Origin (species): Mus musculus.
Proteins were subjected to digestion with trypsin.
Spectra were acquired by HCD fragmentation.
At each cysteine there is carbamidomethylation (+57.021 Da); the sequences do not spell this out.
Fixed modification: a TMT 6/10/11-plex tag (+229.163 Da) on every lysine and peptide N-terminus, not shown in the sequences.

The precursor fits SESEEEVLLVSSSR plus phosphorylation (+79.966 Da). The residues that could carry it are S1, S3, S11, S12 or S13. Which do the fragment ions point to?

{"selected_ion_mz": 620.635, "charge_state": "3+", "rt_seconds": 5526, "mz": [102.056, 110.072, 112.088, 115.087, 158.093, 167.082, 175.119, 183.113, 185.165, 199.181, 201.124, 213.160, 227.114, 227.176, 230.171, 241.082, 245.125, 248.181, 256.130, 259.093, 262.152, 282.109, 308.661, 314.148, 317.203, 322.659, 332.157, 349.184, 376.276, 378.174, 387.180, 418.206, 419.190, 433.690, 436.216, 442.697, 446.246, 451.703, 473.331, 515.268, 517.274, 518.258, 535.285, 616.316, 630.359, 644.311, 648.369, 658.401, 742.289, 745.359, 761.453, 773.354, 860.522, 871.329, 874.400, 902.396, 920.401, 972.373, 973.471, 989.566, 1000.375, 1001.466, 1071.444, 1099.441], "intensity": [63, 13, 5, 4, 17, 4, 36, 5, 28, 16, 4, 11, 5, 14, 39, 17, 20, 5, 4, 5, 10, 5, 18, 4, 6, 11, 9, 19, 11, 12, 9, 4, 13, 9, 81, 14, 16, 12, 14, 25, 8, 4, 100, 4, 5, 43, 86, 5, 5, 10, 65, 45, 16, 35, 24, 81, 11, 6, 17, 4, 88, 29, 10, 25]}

Site = S3; peptide = SES[+79.9663]EEEVLLVSSSR. Modification at S3 explains b1 at 317.203 and b2 at 446.246; modification at S1 does not. Compatible with y5 at 535.285, y6 at 648.369 and b6 at 1000.375: S3. Not compatible: S11. ion(s): y5 at 535.285, y6 at 648.369 and b6 at 1000.375 | fits: S3 | does not fit: S12.

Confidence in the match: very strong, 99%
What each peak is:
m/z 102.056: immonium E
m/z 112.088: immonium R-NH3
m/z 158.093: y1-NH3
m/z 175.119: y1
m/z 185.165: internal VL-CO
m/z 199.181: internal LL-CO
m/z 213.160: internal VL
m/z 227.176: internal LL
m/z 230.171: tag ion
m/z 241.082: internal EE-H2O
m/z 245.125: y2-NH3
m/z 259.093: internal EE
m/z 262.152: y2
m/z 317.203: b1
m/z 332.157: y3-NH3
m/z 349.184: y3
m/z 418.206: y4-H2O
m/z 419.190: y4-NH3
m/z 436.216: y4
m/z 446.246: b2
m/z 515.268: b3-H3PO4
m/z 517.274: y5-H2O
m/z 518.258: y5-NH3
m/z 535.285: y5
m/z 630.359: y6-H2O
m/z 644.311: b4-H3PO4
m/z 648.369: y6
m/z 742.289: b4
m/z 761.453: y7
m/z 773.354: b5-H3PO4
m/z 860.522: y8
m/z 871.329: b5
m/z 902.396: b6-H3PO4
m/z 972.373: a6
m/z 989.566: y9
m/z 1000.375: b6
m/z 1001.466: b7-H3PO4
m/z 1071.444: a7
m/z 1099.441: b7